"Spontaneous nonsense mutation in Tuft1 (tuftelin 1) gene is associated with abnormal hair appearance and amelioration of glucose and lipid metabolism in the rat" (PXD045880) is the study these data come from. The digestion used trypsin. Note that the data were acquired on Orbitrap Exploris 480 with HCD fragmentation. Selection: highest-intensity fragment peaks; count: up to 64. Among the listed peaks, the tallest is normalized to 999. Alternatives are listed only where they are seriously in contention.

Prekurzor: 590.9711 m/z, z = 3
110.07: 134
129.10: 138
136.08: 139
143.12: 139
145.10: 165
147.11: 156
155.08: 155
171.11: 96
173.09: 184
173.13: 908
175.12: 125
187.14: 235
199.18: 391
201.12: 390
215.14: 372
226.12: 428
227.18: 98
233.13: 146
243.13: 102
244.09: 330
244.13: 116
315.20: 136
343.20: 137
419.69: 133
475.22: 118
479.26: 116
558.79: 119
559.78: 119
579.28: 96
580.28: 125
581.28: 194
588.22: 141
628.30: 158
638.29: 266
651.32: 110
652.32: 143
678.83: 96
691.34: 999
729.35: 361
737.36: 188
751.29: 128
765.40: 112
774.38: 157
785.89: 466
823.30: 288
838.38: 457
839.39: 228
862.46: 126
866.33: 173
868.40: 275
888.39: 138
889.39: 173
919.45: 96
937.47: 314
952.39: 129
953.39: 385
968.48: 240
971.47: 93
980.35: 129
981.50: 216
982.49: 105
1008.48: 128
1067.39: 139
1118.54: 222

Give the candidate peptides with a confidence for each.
{"SLITTHHLMVYGNER": 0.99}

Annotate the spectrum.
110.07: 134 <Imm-H>
129.10: 138 <n/a>
136.08: 139 <Imm-Y>
143.12: 139 <n/a>
145.10: 165 <n/a>
147.11: 156 <n/a>
155.08: 155 <n/a>
171.11: 96 <n/a>
173.09: 184 <n/a>
173.13: 908 <a2>
175.12: 125 <y1>
187.14: 235 <n/a>
199.18: 391 <n/a>
201.12: 390 <b2>
215.14: 372 <n/a>
226.12: 428 <n/a>
227.18: 98 <n/a>
233.13: 146 <n/a>
243.13: 102 <n/a>
244.09: 330 <n/a>
244.13: 116 <n/a>
315.20: 136 <n/a>
343.20: 137 <n/a>
419.69: 133 <n/a>
475.22: 118 <y4>
479.26: 116 <n/a>
558.79: 119 <n/a>
559.78: 119 <y9 2+>
579.28: 96 <n/a>
580.28: 125 <n/a>
581.28: 194 <n/a>
588.22: 141 <n/a>
628.30: 158 <y10 2+>
638.29: 266 <y5>
651.32: 110 <n/a>
652.32: 143 <n/a>
678.83: 96 <y11 2+>
691.34: 999 <n/a>
729.35: 361 <y12 2+>
737.36: 188 <y6>
751.29: 128 <n/a>
765.40: 112 <n/a>
774.38: 157 <n/a>
785.89: 466 <y13 2+>
823.30: 288 <n/a>
838.38: 457 <n/a>
839.39: 228 <n/a>
862.46: 126 <n/a>
866.33: 173 <n/a>
868.40: 275 <y7>
888.39: 138 <n/a>
889.39: 173 <n/a>
919.45: 96 <n/a>
937.47: 314 <n/a>
952.39: 129 <n/a>
953.39: 385 <n/a>
968.48: 240 <n/a>
971.47: 93 <n/a>
980.35: 129 <n/a>
981.50: 216 <n/a>
982.49: 105 <n/a>
1008.48: 128 <n/a>
1067.39: 139 <n/a>
1118.54: 222 <y9>

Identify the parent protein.
Phosphatidylinositol-binding clathrin assembly protein (Picalm, O55012), residues 78 to 92.

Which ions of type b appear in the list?
b2.